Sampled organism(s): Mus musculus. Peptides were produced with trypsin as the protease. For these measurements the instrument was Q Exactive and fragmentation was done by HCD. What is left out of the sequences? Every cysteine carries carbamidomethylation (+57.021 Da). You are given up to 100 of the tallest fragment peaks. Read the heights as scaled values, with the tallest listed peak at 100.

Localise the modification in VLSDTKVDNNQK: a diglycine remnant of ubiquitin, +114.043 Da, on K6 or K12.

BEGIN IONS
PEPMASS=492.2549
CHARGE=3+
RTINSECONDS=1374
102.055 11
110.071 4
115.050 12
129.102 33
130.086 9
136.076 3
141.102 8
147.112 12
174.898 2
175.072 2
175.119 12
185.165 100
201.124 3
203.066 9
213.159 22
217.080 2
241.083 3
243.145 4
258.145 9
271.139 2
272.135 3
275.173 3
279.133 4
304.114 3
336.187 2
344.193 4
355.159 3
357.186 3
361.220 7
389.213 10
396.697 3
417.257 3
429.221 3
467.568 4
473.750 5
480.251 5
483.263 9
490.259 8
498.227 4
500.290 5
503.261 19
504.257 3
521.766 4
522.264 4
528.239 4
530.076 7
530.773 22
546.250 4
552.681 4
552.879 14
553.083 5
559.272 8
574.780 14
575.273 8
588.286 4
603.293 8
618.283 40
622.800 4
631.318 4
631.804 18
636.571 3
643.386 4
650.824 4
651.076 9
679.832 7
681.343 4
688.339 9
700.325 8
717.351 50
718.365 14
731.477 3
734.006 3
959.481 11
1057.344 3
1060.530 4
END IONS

Assigned site K6: VLSDTK[GG]VDNNQK. The evidence from y1 at 147.112, y5 at 618.283 and y6 at 717.351 fits K6 and not K12.

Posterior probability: 0.99
Matched peaks:
y1-H2O: 129.102
y1-NH3: 130.086
y1: 147.112
internal SD-CO: 175.072
a2: 185.165
internal LS: 201.124
internal SD: 203.066
b2: 213.159
internal DT: 217.080
y2-NH3: 258.145
y2: 275.173
internal SDT: 304.114
internal TK[GG]: 344.193
y3: 389.213
y7^2+: 480.251
y4: 503.261
y8-H2O^2+: 521.766
y8-NH3^2+: 522.264
y8^2+: 530.773
internal SDTK[GG]: 546.250
y9^2+: 588.286
y5: 618.283
y10-H2O^2+: 622.800
y10^2+: 631.804
y11-NH3^2+: 679.832
y11^2+: 688.339
y6-NH3: 700.325
y6: 717.351
y7: 959.481
y8: 1060.530